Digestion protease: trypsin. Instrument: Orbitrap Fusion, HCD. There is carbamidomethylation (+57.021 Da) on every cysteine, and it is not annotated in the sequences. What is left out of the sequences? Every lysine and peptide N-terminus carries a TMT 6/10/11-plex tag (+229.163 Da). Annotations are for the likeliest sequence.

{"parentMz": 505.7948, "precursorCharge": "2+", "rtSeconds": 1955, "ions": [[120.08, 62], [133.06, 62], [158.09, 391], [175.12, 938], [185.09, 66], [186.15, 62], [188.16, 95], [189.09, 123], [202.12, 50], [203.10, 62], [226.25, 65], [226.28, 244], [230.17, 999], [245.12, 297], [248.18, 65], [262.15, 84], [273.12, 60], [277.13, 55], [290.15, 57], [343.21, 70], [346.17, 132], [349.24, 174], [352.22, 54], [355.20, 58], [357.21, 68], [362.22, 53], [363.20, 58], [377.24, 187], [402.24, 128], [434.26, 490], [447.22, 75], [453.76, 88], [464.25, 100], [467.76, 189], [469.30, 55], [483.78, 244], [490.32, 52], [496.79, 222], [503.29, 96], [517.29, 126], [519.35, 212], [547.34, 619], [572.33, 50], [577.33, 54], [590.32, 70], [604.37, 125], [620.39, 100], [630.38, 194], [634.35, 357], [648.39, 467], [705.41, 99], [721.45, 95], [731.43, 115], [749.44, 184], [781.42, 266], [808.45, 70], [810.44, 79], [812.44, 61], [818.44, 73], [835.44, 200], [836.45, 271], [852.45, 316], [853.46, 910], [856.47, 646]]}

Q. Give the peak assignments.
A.
175.12	y1
262.15	y2
363.20	y3
464.25	y4
577.33	y5
634.35	y6
377.24	b1
434.26	b2
547.34	b3
648.39	b4
749.44	b5
158.09	y1-NH3
245.12	y2-NH3
346.17	y3-NH3
447.22	y4-NH3
630.38	b4-H2O
731.43	b5-H2O
349.24	a1
519.35	a3
620.39	a4
721.45	a5
496.79	prec-H2O^2+
185.09	TT-H2O internal
189.09	TS internal
203.10	TT internal
120.08	imm(F)
230.17	cleaved tag

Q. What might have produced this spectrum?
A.
1) FGLTTSR - almost certain